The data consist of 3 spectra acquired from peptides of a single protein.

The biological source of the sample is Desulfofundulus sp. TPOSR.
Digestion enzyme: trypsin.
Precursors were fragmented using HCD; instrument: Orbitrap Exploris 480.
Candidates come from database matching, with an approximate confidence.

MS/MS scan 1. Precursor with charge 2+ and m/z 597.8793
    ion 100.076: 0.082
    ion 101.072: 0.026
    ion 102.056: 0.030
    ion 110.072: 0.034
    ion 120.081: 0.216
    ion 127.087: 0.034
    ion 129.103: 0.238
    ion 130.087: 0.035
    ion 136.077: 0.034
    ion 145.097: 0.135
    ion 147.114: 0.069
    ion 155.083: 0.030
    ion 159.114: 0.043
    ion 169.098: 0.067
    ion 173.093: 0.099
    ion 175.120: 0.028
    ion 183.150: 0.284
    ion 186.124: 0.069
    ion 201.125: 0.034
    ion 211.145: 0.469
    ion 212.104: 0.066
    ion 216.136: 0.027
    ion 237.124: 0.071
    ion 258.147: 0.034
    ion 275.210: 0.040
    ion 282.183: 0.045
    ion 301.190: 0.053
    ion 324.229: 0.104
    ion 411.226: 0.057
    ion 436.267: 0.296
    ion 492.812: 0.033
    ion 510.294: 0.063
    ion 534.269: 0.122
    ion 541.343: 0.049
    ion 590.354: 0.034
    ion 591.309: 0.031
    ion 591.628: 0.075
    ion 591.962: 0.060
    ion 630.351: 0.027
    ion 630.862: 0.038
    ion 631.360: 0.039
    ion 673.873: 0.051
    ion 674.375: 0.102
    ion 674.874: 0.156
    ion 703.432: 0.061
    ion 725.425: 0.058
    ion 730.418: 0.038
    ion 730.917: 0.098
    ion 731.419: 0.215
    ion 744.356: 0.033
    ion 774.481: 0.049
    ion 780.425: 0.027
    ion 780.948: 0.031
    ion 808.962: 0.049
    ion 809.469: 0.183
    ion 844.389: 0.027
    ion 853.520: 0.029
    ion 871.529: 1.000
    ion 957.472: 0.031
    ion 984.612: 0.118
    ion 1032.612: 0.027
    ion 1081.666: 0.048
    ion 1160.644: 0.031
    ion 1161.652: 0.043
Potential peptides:
* LPIPAIEVSKK: 99%
Peak labels:
m/z 871.529: y8
m/z 211.145: b2
m/z 436.267: y8^2
m/z 183.150: a2
m/z 129.103: y1-18
m/z 984.612: y9
m/z 324.229: b3
m/z 147.114: y1
m/z 169.098: internal PA
m/z 510.294: internal PAIEV
m/z 703.432: y6
m/z 411.226: internal PAIE
m/z 541.343: y10^2
m/z 774.481: y7
m/z 1081.666: y10
m/z 282.183: internal IPA
m/z 275.210: y2
m/z 130.087: y1-17
m/z 590.354: y5
m/z 492.812: y9^2
m/z 102.056: imm(E)
m/z 853.520: y8-18
m/z 216.136: internal SK

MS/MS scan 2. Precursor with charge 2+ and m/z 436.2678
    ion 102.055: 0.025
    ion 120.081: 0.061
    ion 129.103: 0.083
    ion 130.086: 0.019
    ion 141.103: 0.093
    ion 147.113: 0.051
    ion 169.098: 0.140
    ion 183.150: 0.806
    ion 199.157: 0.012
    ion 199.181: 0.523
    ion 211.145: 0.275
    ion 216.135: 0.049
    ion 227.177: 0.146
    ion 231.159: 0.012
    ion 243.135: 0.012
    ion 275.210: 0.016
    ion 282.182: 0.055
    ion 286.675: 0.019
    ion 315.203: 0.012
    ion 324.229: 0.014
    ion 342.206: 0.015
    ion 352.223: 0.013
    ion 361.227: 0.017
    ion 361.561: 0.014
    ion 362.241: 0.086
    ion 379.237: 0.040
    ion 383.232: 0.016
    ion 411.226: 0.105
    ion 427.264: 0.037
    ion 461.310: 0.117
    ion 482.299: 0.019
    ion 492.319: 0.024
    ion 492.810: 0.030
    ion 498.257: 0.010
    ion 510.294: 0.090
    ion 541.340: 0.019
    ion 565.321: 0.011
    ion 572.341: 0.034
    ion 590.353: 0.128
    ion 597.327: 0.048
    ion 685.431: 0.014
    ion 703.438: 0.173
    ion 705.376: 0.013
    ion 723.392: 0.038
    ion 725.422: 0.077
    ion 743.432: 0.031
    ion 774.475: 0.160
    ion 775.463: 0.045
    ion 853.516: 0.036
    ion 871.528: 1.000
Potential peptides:
* PAIEVSKK: 99%
Peak labels:
m/z 871.528: p
m/z 703.438: y6
m/z 774.475: y7
m/z 169.098: b2
m/z 590.353: y5
m/z 461.310: y4
m/z 411.226: b4
m/z 141.103: a2
m/z 510.294: b5
m/z 362.241: y3
m/z 129.103: y1-18
m/z 725.422: b7
m/z 282.182: b3
m/z 147.113: y1
m/z 597.327: b6
m/z 427.264: p-18^2
m/z 572.341: y5-18
m/z 102.055: imm(E)
m/z 286.675: y5-18^2
m/z 130.086: y1-17
m/z 482.299: a5
m/z 383.232: a4
m/z 275.210: y2
m/z 342.206: internal IEV
m/z 685.431: y6-18
m/z 352.223: y6^2
m/z 315.203: internal VSK
m/z 231.159: y4^2

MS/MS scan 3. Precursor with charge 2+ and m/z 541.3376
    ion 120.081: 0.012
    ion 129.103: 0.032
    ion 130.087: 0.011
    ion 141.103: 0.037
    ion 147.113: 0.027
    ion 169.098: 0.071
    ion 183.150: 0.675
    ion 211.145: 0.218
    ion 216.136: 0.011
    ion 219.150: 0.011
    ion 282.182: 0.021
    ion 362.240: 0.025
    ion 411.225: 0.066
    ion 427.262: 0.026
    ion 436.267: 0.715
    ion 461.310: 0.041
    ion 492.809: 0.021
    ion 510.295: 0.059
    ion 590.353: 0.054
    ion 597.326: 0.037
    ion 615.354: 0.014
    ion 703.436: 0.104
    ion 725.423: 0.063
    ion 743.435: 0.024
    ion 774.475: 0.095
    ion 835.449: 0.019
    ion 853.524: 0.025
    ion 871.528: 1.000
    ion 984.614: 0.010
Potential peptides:
* PIPAIEVSKK: 99%
Peak labels:
m/z 871.528: y8
m/z 436.267: y8^2
m/z 183.150: a2
m/z 211.145: b2
m/z 703.436: y6
m/z 774.475: y7
m/z 169.098: internal PA
m/z 411.225: internal PAIE
m/z 510.295: internal PAIEV
m/z 590.353: y5
m/z 461.310: y4
m/z 141.103: internal PA-28
m/z 597.326: internal PAIEVS
m/z 129.103: y1-18
m/z 147.113: y1
m/z 427.262: y8-18^2
m/z 853.524: y8-18
m/z 362.240: y3
m/z 282.182: internal IPA
m/z 492.809: y9^2
m/z 216.136: internal SK
m/z 130.087: y1-17
m/z 984.614: y9

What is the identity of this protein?
Ketoisovalerate oxidoreductase (GFC01_08270, A0A6N7IQB5, Desulfofundulus thermobenzoicus).

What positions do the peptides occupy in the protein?
LPIPAIEVSKK (114-124), PIPAIEVSKK (115-124), PAIEVSKK (117-124).

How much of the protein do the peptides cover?
11 of its 188 residues (6%).